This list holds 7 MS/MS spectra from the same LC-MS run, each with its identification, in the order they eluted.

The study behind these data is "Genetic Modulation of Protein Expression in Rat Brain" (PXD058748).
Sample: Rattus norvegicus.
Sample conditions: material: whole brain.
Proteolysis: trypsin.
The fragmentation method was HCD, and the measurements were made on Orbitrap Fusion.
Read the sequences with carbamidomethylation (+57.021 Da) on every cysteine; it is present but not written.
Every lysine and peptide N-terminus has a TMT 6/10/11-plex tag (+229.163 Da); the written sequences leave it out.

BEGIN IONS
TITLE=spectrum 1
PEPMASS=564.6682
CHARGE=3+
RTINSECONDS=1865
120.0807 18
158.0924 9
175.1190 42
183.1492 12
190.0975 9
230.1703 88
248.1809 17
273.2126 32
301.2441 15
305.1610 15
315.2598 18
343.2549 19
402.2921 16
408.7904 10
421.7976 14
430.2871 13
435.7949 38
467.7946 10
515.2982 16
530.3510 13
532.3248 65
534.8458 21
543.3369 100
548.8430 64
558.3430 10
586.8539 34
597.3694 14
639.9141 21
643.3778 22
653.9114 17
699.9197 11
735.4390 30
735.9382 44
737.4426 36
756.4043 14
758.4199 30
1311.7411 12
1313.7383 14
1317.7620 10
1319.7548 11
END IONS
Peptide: LSM(ox)KPEPLFR
Posterior probability: 0.99
Also possible: none
Modifications: oxidation on M3
Calculated mass: 1690.9846 Da
Intensity explained: 47%
Species: Rattus norvegicus
Order not shown by the fragments: P5-E6, P7-F9
Peak labels: imm F 120.0807 | y1-NH3 158.0924 | y1 175.1190 | whole tag 230.1703 | y2-NH3 305.1610 | a1 315.2598 | b1 343.2549 | a2 402.2921 | b2 430.2871 | b4^2 467.7946 | y4-NH3 515.2982 | y4 532.3248 | p-CH4SO^3 543.3369 | y7^2 558.3430 | y6 758.4199

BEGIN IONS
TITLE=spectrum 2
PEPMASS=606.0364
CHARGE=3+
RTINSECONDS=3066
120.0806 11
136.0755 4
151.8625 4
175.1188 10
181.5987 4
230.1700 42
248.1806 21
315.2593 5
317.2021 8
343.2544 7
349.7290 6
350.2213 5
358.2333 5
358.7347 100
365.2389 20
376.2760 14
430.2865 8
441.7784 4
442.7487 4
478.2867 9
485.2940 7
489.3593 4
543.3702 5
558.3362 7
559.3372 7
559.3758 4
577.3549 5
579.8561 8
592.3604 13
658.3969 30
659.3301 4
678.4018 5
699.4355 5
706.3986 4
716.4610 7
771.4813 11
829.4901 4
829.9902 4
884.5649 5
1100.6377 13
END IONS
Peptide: SLLDILTDPSKR
Posterior probability: 0.99
Also possible: none
Modifications: only the fixed ones
Calculated mass: 1815.0871 Da
Intensity explained: 60%
Species: Rattus norvegicus
Order not shown by the fragments: T7-D8, P9-K11
Peak labels: y1 175.1188 | whole tag 230.1700 | b1 317.2021 | y4-H2O^2 349.7290 | y4-NH3^2 350.2213 | y4^2 358.7347 | b2 430.2865 | b3 543.3702 | y8^2 579.8561 | b4 658.3969 | y4-NH3 699.4355 | y4 716.4610 | b5 771.4813 | b6 884.5649 | b8 1100.6377

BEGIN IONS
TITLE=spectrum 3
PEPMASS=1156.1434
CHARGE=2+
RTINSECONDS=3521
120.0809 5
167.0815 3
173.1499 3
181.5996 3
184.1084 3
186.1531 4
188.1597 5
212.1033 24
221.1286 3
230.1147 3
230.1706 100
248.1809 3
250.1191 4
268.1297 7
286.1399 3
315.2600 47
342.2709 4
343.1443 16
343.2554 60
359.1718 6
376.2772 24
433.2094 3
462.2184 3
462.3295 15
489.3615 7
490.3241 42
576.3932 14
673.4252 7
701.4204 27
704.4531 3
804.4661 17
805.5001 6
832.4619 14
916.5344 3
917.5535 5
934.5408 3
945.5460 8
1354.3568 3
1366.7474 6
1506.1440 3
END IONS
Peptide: LFPNMLPSTFETQSIK
Posterior probability: 0.99
Also possible: none
Modifications: only the fixed ones
Calculated mass: 2310.2699 Da
Intensity explained: 92%
Species: Rattus norvegicus
Order not shown by the fragments: P3-N4, P7-F10
Peak labels: imm F 120.0809 | int. PN-CO 184.1084 | int. PN 212.1033 | int. TQ 230.1147 | whole tag 230.1706 | int. PST-H2O 268.1297 | int. PST 286.1399 | a1 315.2600 | int. PNM 343.1443 | b1 343.2554 | int. FPN 359.1718 | y1 376.2772 | int. PSTF 433.2094 | a2 462.3295 | y2 489.3615 | b2 490.3241 | y3 576.3932 | a4 673.4252 | b4 701.4204 | y4 704.4531 | a5 804.4661 | y5 805.5001 | b5 832.4619 | y6-H2O 916.5344 | a6 917.5535 | y6 934.5408 | b6 945.5460 | y10 1366.7474

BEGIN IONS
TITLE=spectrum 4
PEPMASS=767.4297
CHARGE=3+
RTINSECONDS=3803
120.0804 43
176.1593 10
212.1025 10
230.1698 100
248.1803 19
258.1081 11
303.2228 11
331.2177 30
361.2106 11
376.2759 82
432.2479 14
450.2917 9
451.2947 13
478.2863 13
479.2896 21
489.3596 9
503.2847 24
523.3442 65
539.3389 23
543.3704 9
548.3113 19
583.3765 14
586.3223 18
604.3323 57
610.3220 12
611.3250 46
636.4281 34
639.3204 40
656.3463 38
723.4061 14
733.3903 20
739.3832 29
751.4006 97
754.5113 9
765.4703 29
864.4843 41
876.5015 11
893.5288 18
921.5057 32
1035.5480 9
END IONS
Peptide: MAATFIGNSTAIQELFK
Posterior probability: 0.99
Also possible: none
Modifications: only the fixed ones
Calculated mass: 2299.2652 Da
Intensity explained: 65%
Species: Rattus norvegicus
Order not shown by the fragments: S9-I12
Peak labels: imm F 120.0804 | whole tag 230.1698 | int. QE 258.1081 | b1 361.2106 | y1 376.2759 | b2 432.2479 | b3 503.2847 | y2 523.3442 | b4-H2O 586.3223 | b4 604.3323 | y3 636.4281 | a5 723.4061 | b5-H2O 733.3903 | b5 751.4006 | y4 765.4703 | b6 864.4843 | y5-NH3 876.5015 | y5 893.5288 | b7 921.5057 | b8 1035.5480

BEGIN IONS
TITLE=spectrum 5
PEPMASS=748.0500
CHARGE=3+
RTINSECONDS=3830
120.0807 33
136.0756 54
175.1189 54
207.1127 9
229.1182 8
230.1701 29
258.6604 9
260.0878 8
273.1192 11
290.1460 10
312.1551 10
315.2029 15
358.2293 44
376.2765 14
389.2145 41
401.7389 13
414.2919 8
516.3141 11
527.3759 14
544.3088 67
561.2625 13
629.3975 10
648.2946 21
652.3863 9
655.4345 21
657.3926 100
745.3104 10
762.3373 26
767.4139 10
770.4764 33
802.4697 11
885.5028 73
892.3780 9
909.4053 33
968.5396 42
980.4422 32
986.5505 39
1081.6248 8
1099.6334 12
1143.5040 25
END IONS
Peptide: QWLIDTLYAFNSGDVDR
Posterior probability: 0.99
Also possible: none
Modifications: only the fixed ones
Calculated mass: 2241.1269 Da
Intensity explained: 86%
Species: Rattus norvegicus
Order not shown by the fragments: G13-D14
Peak labels: imm F 120.0807 | imm Y 136.0756 | y1 175.1189 | int. ID 229.1182 | whole tag 230.1701 | int. SGD 260.0878 | y2-NH3 273.1192 | y2 290.1460 | b1 358.2293 | y3 389.2145 | a2 516.3141 | b2 544.3088 | y5 561.2625 | a3 629.3975 | y6 648.2946 | b3 657.3926 | y7-NH3 745.3104 | y7 762.3373 | b4 770.4764 | b5 885.5028 | y8-NH3 892.3780 | y8 909.4053 | b6-H2O 968.5396 | y9 980.4422 | b6 986.5505 | b7-H2O 1081.6248 | b7 1099.6334 | y10 1143.5040

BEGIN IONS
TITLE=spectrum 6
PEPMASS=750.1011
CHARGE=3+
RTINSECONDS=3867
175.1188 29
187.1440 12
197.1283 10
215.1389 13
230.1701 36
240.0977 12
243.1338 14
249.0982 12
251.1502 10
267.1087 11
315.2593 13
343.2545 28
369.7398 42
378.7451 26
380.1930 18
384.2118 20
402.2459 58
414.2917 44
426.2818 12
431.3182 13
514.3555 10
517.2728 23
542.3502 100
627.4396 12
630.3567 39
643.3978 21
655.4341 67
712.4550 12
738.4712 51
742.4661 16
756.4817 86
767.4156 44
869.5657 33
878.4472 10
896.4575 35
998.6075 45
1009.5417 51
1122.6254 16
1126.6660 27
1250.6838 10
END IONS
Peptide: LAQLTLEQILEHLDNLR
Posterior probability: 0.99
Also possible: none
Modifications: only the fixed ones
Calculated mass: 2247.2790 Da
Intensity explained: 86%
Order not shown by the fragments: N15-L16
Peak labels: y1 175.1188 | int. LT-CO 187.1440 | int. LT-H2O 197.1283 | int. LT 215.1389 | whole tag 230.1701 | int. LE 243.1338 | int. EH-H2O 249.0982 | int. HL 251.1502 | int. EH 267.1087 | a1 315.2593 | b1 343.2545 | int. LEH 380.1930 | y6^2 384.2118 | y3 402.2459 | b2 414.2917 | a3 514.3555 | y4 517.2728 | b3 542.3502 | a4 627.4396 | y5 630.3567 | b4 655.4341 | b5-H2O 738.4712 | b5 756.4817 | y6 767.4156 | b6 869.5657 | y7-H2O 878.4472 | y7 896.4575 | b7 998.6075 | y8 1009.5417 | y9 1122.6254 | b8 1126.6660 | y10 1250.6838

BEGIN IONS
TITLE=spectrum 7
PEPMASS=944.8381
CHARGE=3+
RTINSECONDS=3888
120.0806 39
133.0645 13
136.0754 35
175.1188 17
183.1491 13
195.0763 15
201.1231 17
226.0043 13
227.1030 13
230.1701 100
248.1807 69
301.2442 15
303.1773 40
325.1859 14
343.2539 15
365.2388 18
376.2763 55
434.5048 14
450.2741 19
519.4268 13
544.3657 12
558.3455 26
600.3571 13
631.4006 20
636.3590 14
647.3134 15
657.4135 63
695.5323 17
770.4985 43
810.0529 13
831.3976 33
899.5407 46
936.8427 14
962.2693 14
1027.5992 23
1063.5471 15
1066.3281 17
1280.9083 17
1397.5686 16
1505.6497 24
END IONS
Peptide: LTNVLEQVLNSGLVIDGTM(ox)ATDQR
Posterior probability: 0.90
Also possible: none
Modifications: oxidation on M19
Calculated mass: 2831.4902 Da
Intensity explained: 40%
Order not shown by the fragments: T2-N3, V8-D22
Peak labels: y1 175.1188 | whole tag 230.1701 | y2 303.1773 | b1 343.2539 | b3 558.3455 | b4 657.4135 | b5 770.4985 | y8-CH4SO 831.3976 | b6 899.5407 | b7 1027.5992